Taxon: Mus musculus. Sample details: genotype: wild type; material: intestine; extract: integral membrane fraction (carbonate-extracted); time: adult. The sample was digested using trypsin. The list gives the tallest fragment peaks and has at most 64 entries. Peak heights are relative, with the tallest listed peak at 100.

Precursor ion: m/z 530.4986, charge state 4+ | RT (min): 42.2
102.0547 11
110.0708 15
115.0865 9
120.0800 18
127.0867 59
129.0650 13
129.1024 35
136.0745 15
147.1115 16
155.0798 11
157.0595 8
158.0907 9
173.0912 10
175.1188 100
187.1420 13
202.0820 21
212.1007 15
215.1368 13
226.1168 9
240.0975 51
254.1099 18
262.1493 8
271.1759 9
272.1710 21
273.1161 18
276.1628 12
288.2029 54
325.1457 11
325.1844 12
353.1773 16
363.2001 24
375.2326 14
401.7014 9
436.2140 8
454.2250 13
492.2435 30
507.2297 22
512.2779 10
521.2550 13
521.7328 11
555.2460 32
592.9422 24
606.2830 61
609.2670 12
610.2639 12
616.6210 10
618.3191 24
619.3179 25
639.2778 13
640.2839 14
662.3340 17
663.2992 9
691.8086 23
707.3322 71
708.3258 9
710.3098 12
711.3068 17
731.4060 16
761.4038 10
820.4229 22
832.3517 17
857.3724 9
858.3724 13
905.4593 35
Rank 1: EAAALGSHGSC[+71.0371]SSEVEKETR (70%)
Observed mass: 2117.965 Da
Ion assignments:
102.0547 a1+
110.0708 immonium H
158.0907 y1-NH3+
173.0912 a2+
175.1188 y1+
254.1099 b3-H2O+
276.1628 y2+
325.1457 b4-H2O+
507.2297 y13+++
555.2460 y15+++
592.9422 y16+++
616.6210 y17+++
662.3340 y5+
663.2992 y11++
691.8086 y12++
761.4038 y6+
832.3517 y15++